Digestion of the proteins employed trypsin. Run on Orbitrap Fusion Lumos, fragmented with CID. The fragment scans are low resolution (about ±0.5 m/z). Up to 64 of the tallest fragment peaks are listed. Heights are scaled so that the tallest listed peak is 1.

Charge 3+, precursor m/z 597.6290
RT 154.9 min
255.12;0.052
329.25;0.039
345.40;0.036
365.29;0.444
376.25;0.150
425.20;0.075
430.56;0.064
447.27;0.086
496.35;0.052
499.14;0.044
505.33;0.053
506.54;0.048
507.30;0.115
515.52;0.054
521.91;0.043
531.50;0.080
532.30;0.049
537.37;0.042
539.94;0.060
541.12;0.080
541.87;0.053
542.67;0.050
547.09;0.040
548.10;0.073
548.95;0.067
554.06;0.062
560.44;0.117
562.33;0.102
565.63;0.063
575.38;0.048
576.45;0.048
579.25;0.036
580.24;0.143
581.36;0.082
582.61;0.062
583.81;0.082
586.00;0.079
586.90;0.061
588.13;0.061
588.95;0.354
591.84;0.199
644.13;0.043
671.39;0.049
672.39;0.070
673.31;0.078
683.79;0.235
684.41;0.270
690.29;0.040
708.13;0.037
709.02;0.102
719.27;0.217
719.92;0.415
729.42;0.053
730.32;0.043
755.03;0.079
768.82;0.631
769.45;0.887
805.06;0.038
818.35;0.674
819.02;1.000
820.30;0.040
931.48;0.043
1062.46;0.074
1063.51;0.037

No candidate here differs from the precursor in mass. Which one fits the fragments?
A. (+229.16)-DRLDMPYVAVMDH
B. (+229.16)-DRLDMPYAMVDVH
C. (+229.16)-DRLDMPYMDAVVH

Chosen: C ((+229.16)-DRLDMPYMDAVVH).

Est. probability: 0.99
Identified fragments:
y2: 255.12
y4: 425.20
y6: 671.39
y8: 931.48
y9: 1062.46
y9^2+: 531.50
y10^2+: 588.95
b4: 729.42
b4^2+: 365.29
b9^2+: 683.79
b10^2+: 719.27
b11^2+: 768.82
b12^2+: 818.35
y10-H2O^2+: 580.24
prec-H2O^3+: 591.84
y9 M+1: 1063.51